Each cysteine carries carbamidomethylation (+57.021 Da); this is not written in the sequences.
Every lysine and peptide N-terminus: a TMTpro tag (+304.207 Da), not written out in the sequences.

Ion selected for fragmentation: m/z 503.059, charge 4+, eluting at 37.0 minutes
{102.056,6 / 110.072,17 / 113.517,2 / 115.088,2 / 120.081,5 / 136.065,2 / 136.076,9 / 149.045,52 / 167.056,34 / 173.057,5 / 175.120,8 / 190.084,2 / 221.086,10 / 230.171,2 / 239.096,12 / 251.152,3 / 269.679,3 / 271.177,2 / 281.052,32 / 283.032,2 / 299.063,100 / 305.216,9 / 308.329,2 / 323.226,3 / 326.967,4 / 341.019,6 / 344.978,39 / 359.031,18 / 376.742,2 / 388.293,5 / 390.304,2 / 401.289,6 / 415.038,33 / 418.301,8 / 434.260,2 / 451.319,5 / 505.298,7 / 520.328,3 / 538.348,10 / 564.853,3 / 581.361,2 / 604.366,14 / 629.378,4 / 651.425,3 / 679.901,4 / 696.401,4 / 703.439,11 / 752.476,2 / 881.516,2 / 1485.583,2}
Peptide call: IYDKETLHLLR
Probability correct: 0.99
Molecular formula: C80[13C]14H155N19[15N]4O24; Monoisotopic mass: 2008.1966 Da; Cleavages seen: 9 of 10; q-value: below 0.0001; Taxon: Mus musculus; Observed mass: 2008.207 Da
Peak labels: 175.120 is y1; 401.289 is y3; 538.348 is y4; 269.679 is y4²⁺; 651.425 is y5; 752.476 is y6; 376.742 is y6²⁺; 881.516 is y7; 418.301 is b1; 581.361 is b2; 696.401 is b3; 564.853 is b4²⁺; 629.378 is b5²⁺; 679.901 is b6²⁺; 271.177 is y2-NH3; 390.304 is a1; 102.056 is immonium E; 110.072 is immonium H; 136.076 is immonium Y; 305.216 is intact tag

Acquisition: The sample under study is from Mus musculus. Conditions of this sample: material: medial prefrontal cortex. For digestion, trypsin was used. Spectra were acquired on Orbitrap Fusion Lumos.